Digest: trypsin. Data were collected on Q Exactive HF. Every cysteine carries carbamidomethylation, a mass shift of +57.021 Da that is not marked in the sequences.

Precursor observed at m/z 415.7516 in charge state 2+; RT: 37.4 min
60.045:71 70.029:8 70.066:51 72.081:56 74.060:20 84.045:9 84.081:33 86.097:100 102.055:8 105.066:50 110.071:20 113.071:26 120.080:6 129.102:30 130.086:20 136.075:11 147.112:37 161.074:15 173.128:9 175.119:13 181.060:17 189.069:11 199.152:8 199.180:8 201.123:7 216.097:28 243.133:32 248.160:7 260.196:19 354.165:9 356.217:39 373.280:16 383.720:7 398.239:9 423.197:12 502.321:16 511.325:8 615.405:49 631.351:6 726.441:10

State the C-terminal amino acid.
K (lysine).

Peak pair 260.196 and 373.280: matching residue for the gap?
The interval measures 113.084 and matches leucine or isoleucine (L/I), residue mass 113.084.

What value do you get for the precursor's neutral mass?
From (m/z − 1.00728) × 2 we get 829.489 Da.

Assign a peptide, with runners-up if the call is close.
SQIELIK
Probability correct: 99%

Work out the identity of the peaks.
60.05 [a1], 84.05 [imm(E-H2O)], 84.08 [imm(K-NH3)], 86.10 [imm(L/I)], 102.06 [imm(E)], 129.10 [y1-H2O], 130.09 [y1-NH3], 147.11 [y1], 216.10 [b2], 243.13 [int(IE)], 260.20 [y2], 356.22 [int(IEL)], 373.28 [y3], 502.32 [y4], 615.41 [y5], 726.44 [y6-NH3]